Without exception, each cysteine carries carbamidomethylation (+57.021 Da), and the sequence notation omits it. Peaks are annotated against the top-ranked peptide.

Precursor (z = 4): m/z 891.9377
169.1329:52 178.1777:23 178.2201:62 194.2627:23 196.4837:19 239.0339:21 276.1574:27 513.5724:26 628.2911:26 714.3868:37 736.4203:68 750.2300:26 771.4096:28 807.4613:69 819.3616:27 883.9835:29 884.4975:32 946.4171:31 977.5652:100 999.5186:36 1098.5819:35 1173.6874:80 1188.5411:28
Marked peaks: y2 +EK at 276.1574; y6 at 736.4203; y7 +A at 807.4613; y9 +GL at 977.5652; y11 +PV at 1173.6874; b8 at 946.4171
Best hit: ESGYMHIQCTKPDTVGSALNDSPVGLAAYILEK (confidence 60%)
Measured neutral mass: 3563.722 Da

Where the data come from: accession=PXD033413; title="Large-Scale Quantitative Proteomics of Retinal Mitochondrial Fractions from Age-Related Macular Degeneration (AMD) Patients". The analysed material came from Homo sapiens. RPE pellets freeze/thawed, differential centrifugation to organelle-enriched fraction; surfactant cocktail extraction, precipitation, on-pellet tryptic digestion; nano-LC (65 cm C18, 180 min) Orbitrap Fusion Lumos DDA, HCD, 240k MS1 (IonStar label-free). The sample: material: retinal pigment epithelium, organelle-enriched fraction; clinical group: early AMD (Minnesota Grading System stage 2). enzyme=trypsin. Instrument used: Orbitrap Fusion Lumos.